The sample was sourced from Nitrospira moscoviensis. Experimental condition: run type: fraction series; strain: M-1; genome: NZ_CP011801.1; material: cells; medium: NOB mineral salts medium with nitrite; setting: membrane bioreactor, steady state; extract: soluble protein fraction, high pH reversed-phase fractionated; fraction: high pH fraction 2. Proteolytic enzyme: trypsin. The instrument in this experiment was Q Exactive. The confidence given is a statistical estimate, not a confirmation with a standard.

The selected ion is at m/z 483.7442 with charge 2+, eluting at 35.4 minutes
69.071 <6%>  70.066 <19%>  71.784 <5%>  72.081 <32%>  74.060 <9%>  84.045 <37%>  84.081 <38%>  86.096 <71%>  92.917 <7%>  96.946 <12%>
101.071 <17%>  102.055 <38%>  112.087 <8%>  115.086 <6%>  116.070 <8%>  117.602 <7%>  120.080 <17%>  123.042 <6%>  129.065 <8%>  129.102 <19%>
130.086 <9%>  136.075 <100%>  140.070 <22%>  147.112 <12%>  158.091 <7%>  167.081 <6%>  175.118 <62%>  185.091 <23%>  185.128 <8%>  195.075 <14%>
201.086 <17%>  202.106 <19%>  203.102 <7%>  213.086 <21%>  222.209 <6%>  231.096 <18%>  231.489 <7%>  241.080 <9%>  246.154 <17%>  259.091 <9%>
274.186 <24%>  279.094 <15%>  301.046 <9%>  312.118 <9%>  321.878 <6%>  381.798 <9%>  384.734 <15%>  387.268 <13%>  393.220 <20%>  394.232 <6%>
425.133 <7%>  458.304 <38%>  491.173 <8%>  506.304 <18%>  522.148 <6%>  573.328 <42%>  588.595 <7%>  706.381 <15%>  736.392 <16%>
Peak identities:
175.118: y1
274.186: y2
387.268: y3
458.304: y4
573.328: y5
736.392: y6
231.096: b2
158.091: y1-NH3
213.086: b2-H2O
491.173: b4-H2O
102.055: a1
203.102: a2
185.128: internal AL
279.094: internal YD
72.081: Imm-V
74.060: Imm-T
84.045: Imm-E-H2O
86.096: Imm-L/I
112.087: Imm-R-NH3
136.075: Imm-Y
Call: ETYDALVR (very strong)
Precursor mass error: -8.2 ppm
Share of listed intensity explained: 55%
Bond coverage: 6 of 7
From protein: C-methyltransferase (NITMOv2_3502, A0A0K2GGB2)
Residues whose order the peaks leave open: E1-T2